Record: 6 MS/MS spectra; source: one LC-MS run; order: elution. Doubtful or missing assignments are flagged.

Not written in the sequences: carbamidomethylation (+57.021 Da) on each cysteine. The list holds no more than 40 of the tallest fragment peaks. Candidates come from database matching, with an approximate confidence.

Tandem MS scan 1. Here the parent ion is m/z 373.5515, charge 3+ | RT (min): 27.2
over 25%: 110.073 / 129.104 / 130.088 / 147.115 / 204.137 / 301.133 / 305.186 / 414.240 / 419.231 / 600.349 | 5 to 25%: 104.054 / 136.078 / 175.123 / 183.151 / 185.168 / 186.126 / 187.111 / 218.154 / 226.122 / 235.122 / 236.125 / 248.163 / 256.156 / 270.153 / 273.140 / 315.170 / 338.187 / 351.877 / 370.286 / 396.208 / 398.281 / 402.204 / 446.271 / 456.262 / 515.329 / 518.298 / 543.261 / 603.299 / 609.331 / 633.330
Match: KIGVSDVNGTK at M+1 (0.99)
Explained intensity: 44%; Order not shown by the fragments: K1-V4
Peak assignments: y(1)+ at 147.115, y(2)+ at 248.163, y(3)+ at 305.186, y(4)+ at 419.231, y(5)+ at 518.298, y(6)+ at 633.330, b(4)+ at 398.281, b(6)+ at 600.349, y(1)-H2O+ at 129.104, y(1)-NH3+ at 130.088, y(4)-NH3+ at 402.204, a(4)+ at 370.286

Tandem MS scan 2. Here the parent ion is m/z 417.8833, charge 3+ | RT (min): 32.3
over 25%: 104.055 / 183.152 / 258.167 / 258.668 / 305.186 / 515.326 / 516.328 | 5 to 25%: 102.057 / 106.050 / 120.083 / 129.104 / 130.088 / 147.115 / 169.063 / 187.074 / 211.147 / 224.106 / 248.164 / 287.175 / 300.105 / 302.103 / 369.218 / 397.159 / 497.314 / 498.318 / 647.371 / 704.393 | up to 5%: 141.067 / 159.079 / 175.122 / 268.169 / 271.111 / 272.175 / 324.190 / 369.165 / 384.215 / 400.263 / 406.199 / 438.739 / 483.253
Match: unassigned

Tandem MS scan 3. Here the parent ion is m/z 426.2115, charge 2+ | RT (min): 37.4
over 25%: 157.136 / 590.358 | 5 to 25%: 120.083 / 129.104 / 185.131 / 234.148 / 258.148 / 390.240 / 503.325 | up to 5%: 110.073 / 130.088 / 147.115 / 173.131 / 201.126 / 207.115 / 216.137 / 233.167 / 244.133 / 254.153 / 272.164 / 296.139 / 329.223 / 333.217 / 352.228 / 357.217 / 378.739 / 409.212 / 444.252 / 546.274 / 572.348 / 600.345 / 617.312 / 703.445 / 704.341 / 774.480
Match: FSAHFDK (0.90)
Explained intensity: 10%; Order not shown by the fragments: F5-D6
Peak assignments: y(1)+ at 147.115, y(3)+ at 409.212, y(4)+ at 546.274, y(5)+ at 617.312, y(6)+ at 704.341, y(1)-H2O+ at 129.104, y(1)-NH3+ at 130.088, y(2)-H2O+ at 244.133, a(2)+ at 207.115, imm. H at 110.073, imm. F at 120.083

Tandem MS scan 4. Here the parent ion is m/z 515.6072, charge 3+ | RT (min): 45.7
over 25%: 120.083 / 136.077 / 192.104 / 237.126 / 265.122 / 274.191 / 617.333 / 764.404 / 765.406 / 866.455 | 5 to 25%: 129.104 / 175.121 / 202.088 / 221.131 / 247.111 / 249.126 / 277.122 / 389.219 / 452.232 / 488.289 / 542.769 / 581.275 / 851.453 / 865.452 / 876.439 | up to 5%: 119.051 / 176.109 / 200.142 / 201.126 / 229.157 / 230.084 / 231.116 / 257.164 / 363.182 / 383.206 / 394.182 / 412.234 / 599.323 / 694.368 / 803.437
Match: FTLVHN(-17.03)GVIENYR (0.70)
Peak assignments: y(1)+ at 175.121, y(3)+ at 452.232, y(4)+ at 581.275, y(9)++ at 542.769, b(2)+ at 249.126, b(8)+ at 851.453, b(2)-H2O+ at 231.116, a(2)+ at 221.131, imm. F at 120.083, imm. Y at 136.077

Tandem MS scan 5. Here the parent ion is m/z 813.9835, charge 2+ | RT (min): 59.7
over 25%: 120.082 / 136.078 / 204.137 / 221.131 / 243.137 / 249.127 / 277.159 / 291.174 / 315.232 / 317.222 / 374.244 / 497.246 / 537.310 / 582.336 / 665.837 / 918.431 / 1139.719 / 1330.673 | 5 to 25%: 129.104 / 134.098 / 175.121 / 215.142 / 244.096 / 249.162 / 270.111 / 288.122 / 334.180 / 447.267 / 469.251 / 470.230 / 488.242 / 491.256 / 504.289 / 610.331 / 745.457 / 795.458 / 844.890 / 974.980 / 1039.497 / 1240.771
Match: GTEVTPALLVESGIIK (0.85)
Explained intensity: 18%; Order not shown by the fragments: G1-E3, P6-L9, V10-K16
Peak assignments: y(7)+ at 745.457, y(11)+ at 1139.719, y(12)+ at 1240.771, b(3)+ at 288.122, b(5)+ at 488.242, y(1)-H2O+ at 129.104, b(3)-H2O+ at 270.111, b(5)-H2O+ at 470.230

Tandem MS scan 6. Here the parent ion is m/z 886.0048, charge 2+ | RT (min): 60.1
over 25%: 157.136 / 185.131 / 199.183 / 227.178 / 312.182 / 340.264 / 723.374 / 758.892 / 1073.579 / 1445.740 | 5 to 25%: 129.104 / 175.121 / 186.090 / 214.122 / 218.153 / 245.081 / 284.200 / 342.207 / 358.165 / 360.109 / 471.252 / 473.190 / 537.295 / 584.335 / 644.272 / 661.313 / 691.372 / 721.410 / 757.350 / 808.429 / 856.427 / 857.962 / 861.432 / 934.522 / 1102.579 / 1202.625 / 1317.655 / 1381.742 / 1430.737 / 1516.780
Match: LLILDEPCTGLDLVAK at M+1 (0.90)
Explained intensity: 42%; Order not shown by the fragments: P7-V14, A15-K16
Peak assignments: y(2)+ at 218.153, y(10)+ at 1073.579, y(10)++ at 537.295, y(11)+ at 1202.625, y(12)+ at 1317.655, y(13)+ at 1430.737, b(2)+ at 227.178, b(3)+ at 340.264, y(1)-H2O+ at 129.104, a(2)+ at 199.183, int LVA at 284.200, int ILD at 342.207, int LDE at 358.165, int ILDE at 471.252

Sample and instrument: Sample conditions: material: bacterial cells; medium: meat simulation medium; time: exponential growth phase. The sample was digested using trypsin. Tandem mass spectra were obtained on Q Exactive HF-X by means of HCD fragmentation.